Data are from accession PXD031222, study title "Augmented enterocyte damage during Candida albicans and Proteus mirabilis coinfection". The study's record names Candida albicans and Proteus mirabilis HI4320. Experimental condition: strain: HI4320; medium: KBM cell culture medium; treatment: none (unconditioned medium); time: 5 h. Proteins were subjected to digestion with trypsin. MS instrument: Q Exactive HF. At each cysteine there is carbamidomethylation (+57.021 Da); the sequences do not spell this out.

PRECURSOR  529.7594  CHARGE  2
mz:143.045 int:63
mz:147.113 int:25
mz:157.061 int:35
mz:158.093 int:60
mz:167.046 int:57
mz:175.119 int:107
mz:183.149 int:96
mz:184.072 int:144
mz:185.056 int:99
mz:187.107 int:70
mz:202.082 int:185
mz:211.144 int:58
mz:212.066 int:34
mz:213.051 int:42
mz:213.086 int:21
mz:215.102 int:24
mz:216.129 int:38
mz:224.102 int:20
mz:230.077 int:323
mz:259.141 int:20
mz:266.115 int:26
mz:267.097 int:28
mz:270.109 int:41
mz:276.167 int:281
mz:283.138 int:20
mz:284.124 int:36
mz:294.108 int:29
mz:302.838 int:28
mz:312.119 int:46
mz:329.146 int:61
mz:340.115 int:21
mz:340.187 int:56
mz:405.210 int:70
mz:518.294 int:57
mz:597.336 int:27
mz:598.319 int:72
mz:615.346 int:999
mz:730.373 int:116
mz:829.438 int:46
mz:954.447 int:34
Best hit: NDVDPIETR (0.99)
Modified residues: none
Chemical formula: C43H71N13O18
Calculated mass: 1057.5040 Da
Mass error: +0.2 ppm
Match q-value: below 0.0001
Protein: Pyruvate dehydrogenase E1 component (aceE, B4F0Y8)
Precursor neutral mass: 1057.504 Da
Residues the ladder does not order: N1-D2
Peak annotations:
175.12 y1
276.17 y2
405.21 y3
518.29 y4
615.35 y5
730.37 y6
829.44 y7
230.08 b2
329.15 b3
158.09 y1-NH3
259.14 y2-NH3
597.34 y5-H2O
598.32 y5-NH3
212.07 b2-H2O
213.05 b2-NH3
312.12 b3-NH3
202.08 a2
183.15 internal PI-CO
187.11 internal DV-CO
211.14 internal PI
213.09 internal DP
215.10 internal DV
340.19 internal PIE